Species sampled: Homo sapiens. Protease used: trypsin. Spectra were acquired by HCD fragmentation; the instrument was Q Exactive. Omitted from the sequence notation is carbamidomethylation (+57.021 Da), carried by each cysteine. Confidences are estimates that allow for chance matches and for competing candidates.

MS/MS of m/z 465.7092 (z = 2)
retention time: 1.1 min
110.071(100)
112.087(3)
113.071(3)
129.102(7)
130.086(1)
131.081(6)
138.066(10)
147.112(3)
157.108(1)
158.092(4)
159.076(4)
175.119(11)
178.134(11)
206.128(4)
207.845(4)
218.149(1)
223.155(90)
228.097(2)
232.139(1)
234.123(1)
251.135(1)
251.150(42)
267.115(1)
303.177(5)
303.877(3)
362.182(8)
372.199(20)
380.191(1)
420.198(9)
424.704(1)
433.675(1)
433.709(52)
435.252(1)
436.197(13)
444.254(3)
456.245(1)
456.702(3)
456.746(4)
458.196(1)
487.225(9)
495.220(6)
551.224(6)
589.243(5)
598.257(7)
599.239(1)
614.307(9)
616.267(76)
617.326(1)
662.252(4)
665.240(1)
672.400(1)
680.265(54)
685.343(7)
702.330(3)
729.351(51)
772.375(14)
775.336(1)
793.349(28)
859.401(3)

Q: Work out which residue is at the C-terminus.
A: That is arginine (R).

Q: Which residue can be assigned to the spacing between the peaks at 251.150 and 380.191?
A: The two peaks differ by 129.041; this matches glutamate (E), residue mass 129.043.

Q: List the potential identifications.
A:
- HIEDGM(ox)GR, very strong, 99%

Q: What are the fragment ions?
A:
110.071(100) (H immonium)
112.087(3) (R-NH3 immonium)
113.071(3) (unassigned)
129.102(7) (unassigned)
130.086(1) (unassigned)
131.081(6) (unassigned)
138.066(10) (unassigned)
147.112(3) (unassigned)
157.108(1) (y1-H2O)
158.092(4) (y1-NH3)
159.076(4) (unassigned)
175.119(11) (y1)
178.134(11) (unassigned)
206.128(4) (unassigned)
207.845(4) (unassigned)
218.149(1) (unassigned)
223.155(90) (a2)
228.097(2) (unassigned)
232.139(1) (y2)
234.123(1) (unassigned)
251.135(1) (unassigned)
251.150(42) (b2)
267.115(1) (unassigned)
303.177(5) (unassigned)
303.877(3) (unassigned)
362.182(8) (b3-H2O)
372.199(20) (y4-CH4SO)
380.191(1) (b3)
420.198(9) (unassigned)
424.704(1) (unassigned)
433.675(1) (unassigned)
433.709(52) (precursor-CH4SO^2)
435.252(1) (unassigned)
436.197(13) (y4)
444.254(3) (unassigned)
456.245(1) (unassigned)
456.702(3) (precursor-H2O^2)
456.746(4) (unassigned)
458.196(1) (unassigned)
487.225(9) (y5-CH4SO)
495.220(6) (b4)
551.224(6) (y5)
589.243(5) (unassigned)
598.257(7) (unassigned)
599.239(1) (unassigned)
614.307(9) (unassigned)
616.267(76) (y6-CH4SO)
617.326(1) (unassigned)
662.252(4) (y6-H2O)
665.240(1) (unassigned)
672.400(1) (unassigned)
680.265(54) (y6)
685.343(7) (unassigned)
702.330(3) (unassigned)
729.351(51) (y7-CH4SO)
772.375(14) (unassigned)
775.336(1) (y7-H2O)
793.349(28) (y7)
859.401(3) (unassigned)

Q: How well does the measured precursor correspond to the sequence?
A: Expected m/z 465.7085; deviation +1.4 ppm.

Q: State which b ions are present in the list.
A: b2, b3 and b4.

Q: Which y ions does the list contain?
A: y1, y2, y4, y5, y6 and y7.